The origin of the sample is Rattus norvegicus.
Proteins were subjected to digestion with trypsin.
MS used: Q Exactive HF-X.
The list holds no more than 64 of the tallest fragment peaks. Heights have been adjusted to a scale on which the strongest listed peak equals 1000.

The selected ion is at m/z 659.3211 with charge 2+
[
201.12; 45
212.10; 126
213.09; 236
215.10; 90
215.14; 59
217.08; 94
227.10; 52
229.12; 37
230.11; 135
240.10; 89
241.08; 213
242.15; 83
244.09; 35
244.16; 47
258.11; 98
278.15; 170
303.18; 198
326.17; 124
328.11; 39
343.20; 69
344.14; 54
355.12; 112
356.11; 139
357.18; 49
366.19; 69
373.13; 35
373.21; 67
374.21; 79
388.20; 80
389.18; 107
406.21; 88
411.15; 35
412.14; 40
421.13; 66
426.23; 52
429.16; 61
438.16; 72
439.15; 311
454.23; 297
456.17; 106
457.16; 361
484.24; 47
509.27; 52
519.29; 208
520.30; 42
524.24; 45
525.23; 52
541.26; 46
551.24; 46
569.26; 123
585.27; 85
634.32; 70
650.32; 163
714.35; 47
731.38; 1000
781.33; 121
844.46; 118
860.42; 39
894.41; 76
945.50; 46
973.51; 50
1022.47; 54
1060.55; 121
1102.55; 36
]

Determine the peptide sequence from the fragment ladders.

The precursor's neutral mass is 1316.628 Da, given m/z 659.3211 and charge 2+.

y ladder from the C-terminus, baseline water + proton = 19.018:
y2 278.15: +259.13 = a gap that could be K + M
y3 406.21: +128.06 = Q
y4 519.29: +113.08 = L/I
y5 634.32: +115.03 = D
y6 731.38: +97.06 = P
y7 844.46: +113.08 = L/I
y8 945.50: +101.04 = T
Gap between the last y ion and the whole peptide (MH+): 372.13 = a gap, left open

In the b series, reading runs from the N-terminus and begins at a proton (1.007):
b2 258.11: +257.10 = a gap that could be A + W, or E + Q
b3 373.13: +115.02 = D

Putting the steps together: (257.10 Da)DTLPDLQ(259.13 Da). This is not a full sequence. L stands for leucine or isoleucine, which have the same mass.

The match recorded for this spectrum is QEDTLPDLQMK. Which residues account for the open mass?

257.10 Da is QE, whose residues add up to 257.101.
259.13 Da is MK, whose residues add up to 259.135.
The peptide's calculated mass is 1316.628 Da.

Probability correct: 99%
Annotated peaks: [(278.15, "y2"), (406.21, "y3"), (519.29, "y4"), (634.32, "y5"), (731.38, "y6"), (366.19, "y6^2"), (844.46, "y7"), (945.50, "y8"), (1060.55, "y9"), (258.11, "b2"), (373.13, "b3"), (388.20, "y3-H2O"), (389.18, "y3-NH3"), (714.35, "y6-NH3"), (357.18, "y6-H2O^2"), (240.10, "b2-H2O"), (241.08, "b2-NH3"), (355.12, "b3-H2O"), (356.11, "b3-NH3"), (456.17, "b4-H2O"), (457.16, "b4-NH3"), (569.26, "b5-H2O"), (781.33, "b7-H2O"), (894.41, "b8-H2O"), (1022.47, "b9-H2O"), (230.11, "a2"), (650.32, "precursor-H2O^2"), (215.14, "int(TL)"), (217.08, "int(DT)"), (242.15, "int(LQ)"), (326.17, "int(LPD)"), (454.23, "int(PDLQ)"), (585.27, "int(PDLQM)")]